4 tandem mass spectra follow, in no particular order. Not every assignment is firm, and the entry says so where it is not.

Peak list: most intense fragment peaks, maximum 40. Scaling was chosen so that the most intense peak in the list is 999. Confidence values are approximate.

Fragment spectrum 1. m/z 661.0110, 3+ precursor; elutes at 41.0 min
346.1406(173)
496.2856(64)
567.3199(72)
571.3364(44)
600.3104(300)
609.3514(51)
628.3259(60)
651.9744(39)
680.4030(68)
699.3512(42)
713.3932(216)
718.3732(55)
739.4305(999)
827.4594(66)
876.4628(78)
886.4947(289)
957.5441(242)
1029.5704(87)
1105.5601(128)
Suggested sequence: [+27.9949]-IPEKLAFYDYIGNNPAK
Confidence: less likely
Interpreted peaks:
346.1406(173) <?>
496.2856(64) <b4>
567.3199(72) <?>
571.3364(44) <?>
600.3104(300) <y6>
609.3514(51) <b5>
628.3259(60) <?>
651.9744(39) <?>
680.4030(68) <b6>
699.3512(42) <?>
713.3932(216) <y7>
718.3732(55) <?>
739.4305(999) <?>
827.4594(66) <b7>
876.4628(78) <y8>
886.4947(289) <?>
957.5441(242) <?>
1029.5704(87) <?>
1105.5601(128) <b9>

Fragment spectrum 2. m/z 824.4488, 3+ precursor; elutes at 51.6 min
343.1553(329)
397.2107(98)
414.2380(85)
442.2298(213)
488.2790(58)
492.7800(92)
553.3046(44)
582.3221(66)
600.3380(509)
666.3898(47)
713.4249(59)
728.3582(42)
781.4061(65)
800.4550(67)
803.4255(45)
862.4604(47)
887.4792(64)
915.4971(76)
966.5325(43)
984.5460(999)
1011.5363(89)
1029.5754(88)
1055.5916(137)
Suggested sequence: SVLVESTSGNTGIGLAFIAASKGYK at M+1
Confidence: about even
Interpreted peaks:
343.1553(329) <?>
397.2107(98) <?>
414.2380(85) <?>
442.2298(213) <?>
488.2790(58) <?>
492.7800(92) <y9^2>
553.3046(44) <?>
582.3221(66) <y5>
600.3380(509) <?>
666.3898(47) <?>
713.4249(59) <?>
728.3582(42) <?>
781.4061(65) <?>
800.4550(67) <?>
803.4255(45) <b8>
862.4604(47) <?>
887.4792(64) <?>
915.4971(76) <?>
966.5325(43) <y9-18>
984.5460(999) <y9>
1011.5363(89) <?>
1029.5754(88) <?>
1055.5916(137) <y10>

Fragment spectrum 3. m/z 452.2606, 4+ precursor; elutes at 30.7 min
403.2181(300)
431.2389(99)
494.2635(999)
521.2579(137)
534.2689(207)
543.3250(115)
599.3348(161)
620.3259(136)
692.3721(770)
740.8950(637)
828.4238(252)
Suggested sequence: LVLPGELAK[+57.0215]HAVSEGTK
Confidence: less likely
Interpreted peaks:
403.2181(300) <?>
431.2389(99) <?>
494.2635(999) <y14^3>
521.2579(137) <y5>
534.2689(207) <?>
543.3250(115) <?>
599.3348(161) <y11^2>
620.3259(136) <y6>
692.3721(770) <y13^2>
740.8950(637) <y14^2>
828.4238(252) <y8>

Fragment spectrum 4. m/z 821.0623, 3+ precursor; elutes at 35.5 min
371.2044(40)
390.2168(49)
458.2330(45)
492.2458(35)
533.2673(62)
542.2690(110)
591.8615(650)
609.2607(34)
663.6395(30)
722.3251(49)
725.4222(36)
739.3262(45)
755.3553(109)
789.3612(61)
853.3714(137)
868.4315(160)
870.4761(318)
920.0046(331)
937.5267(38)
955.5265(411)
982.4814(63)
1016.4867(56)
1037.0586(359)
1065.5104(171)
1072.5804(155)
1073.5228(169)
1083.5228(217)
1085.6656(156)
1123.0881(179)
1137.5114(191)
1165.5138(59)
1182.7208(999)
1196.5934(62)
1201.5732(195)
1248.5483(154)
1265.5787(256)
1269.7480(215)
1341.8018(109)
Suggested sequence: FLGHNGEINTIQGNLNW[+31.9898]MQSR
Confidence: less likely
Other contenders: FLGHNGEINTIQGNLNWM[+31.9898]QSR (less likely)
These differ only in where the modification sits.
Interpreted peaks for the first candidate:
371.2044(40) <?>
390.2168(49) <y3>
458.2330(45) <?>
492.2458(35) <?>
533.2673(62) <b10-18^2>
542.2690(110) <b10^2>
591.8615(650) <?>
609.2607(34) <?>
663.6395(30) <?>
722.3251(49) <?>
725.4222(36) <?>
739.3262(45) <y5>
755.3553(109) <b7>
789.3612(61) <?>
853.3714(137) <y6>
868.4315(160) <b8>
870.4761(318) <?>
920.0046(331) <?>
937.5267(38) <?>
955.5265(411) <?>
982.4814(63) <b9>
1016.4867(56) <?>
1037.0586(359) <?>
1065.5104(171) <b10-18>
1072.5804(155) <?>
1073.5228(169) <?>
1083.5228(217) <b10>
1085.6656(156) <?>
1123.0881(179) <?>
1137.5114(191) <y9>
1165.5138(59) <?>
1182.7208(999) <?>
1196.5934(62) <b11>
1201.5732(195) <?>
1248.5483(154) <y10-17>
1265.5787(256) <y10>
1269.7480(215) <?>
1341.8018(109) <?>

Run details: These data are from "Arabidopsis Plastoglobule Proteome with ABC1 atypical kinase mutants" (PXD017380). The specimen is from Arabidopsis thaliana. The protein sample was treated with trypsin for digestion. For these measurements the instrument was Q Exactive.